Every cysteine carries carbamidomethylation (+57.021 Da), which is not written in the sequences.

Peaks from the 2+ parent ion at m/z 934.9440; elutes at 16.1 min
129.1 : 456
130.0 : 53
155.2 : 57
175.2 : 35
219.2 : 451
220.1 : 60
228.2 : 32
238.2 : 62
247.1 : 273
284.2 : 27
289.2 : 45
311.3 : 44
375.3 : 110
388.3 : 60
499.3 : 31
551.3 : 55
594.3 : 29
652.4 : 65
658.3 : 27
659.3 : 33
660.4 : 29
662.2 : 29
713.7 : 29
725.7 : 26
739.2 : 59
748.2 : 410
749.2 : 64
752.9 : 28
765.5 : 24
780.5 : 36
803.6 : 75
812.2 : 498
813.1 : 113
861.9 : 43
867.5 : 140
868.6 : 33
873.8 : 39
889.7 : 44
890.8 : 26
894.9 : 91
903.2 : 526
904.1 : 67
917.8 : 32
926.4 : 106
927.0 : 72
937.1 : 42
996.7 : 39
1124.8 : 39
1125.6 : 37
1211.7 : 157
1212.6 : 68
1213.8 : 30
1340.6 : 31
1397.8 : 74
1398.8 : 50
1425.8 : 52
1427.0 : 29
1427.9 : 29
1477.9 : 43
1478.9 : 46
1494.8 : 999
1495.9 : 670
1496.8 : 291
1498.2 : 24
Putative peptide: M[Oxidation]VKPGESQESQTYVNR (confidence 0.99)
Bonds covered: 14 of 15
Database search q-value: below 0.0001
Species: Toxoplasma gondii
Precursor neutral mass: 1867.873 Da
Assignments:
129.1 : 456 n/a
130.0 : 53 n/a
155.2 : 57 n/a
175.2 : 35 y1
219.2 : 451 a2
220.1 : 60 n/a
228.2 : 32 n/a
238.2 : 62 n/a
247.1 : 273 b2
284.2 : 27 n/a
289.2 : 45 y2
311.3 : 44 n/a
375.3 : 110 b3
388.3 : 60 y3
499.3 : 31 n/a
551.3 : 55 y4
594.3 : 29 n/a
652.4 : 65 y5
658.3 : 27 b6
659.3 : 33 n/a
660.4 : 29 n/a
662.2 : 29 n/a
713.7 : 29 n/a
725.7 : 26 n/a
739.2 : 59 n/a
748.2 : 410 y13^2
749.2 : 64 n/a
752.9 : 28 n/a
765.5 : 24 n/a
780.5 : 36 y6
803.6 : 75 n/a
812.2 : 498 y14^2
813.1 : 113 n/a
861.9 : 43 n/a
867.5 : 140 y7
868.6 : 33 y7 13C
873.8 : 39 n/a
889.7 : 44 n/a
890.8 : 26 n/a
894.9 : 91 n/a
903.2 : 526 n/a
904.1 : 67 n/a
917.8 : 32 n/a
926.4 : 106 n/a
927.0 : 72 n/a
937.1 : 42 n/a
996.7 : 39 y8
1124.8 : 39 y9
1125.6 : 37 n/a
1211.7 : 157 y10
1212.6 : 68 y10 13C
1213.8 : 30 n/a
1340.6 : 31 y11
1397.8 : 74 y12
1398.8 : 50 y12 13C
1425.8 : 52 n/a
1427.0 : 29 n/a
1427.9 : 29 n/a
1477.9 : 43 y13-NH3
1478.9 : 46 y13-NH3 13C
1494.8 : 999 y13
1495.9 : 670 y13 13C
1496.8 : 291 n/a
1498.2 : 24 n/a

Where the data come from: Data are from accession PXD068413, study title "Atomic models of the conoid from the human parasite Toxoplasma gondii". The sample was taken from Toxoplasma gondii. Peptides were produced with trypsin as the protease. MS instrument: Orbitrap Eclipse. Low-resolution MS/MS; allow 0.5 m/z on fragment masses.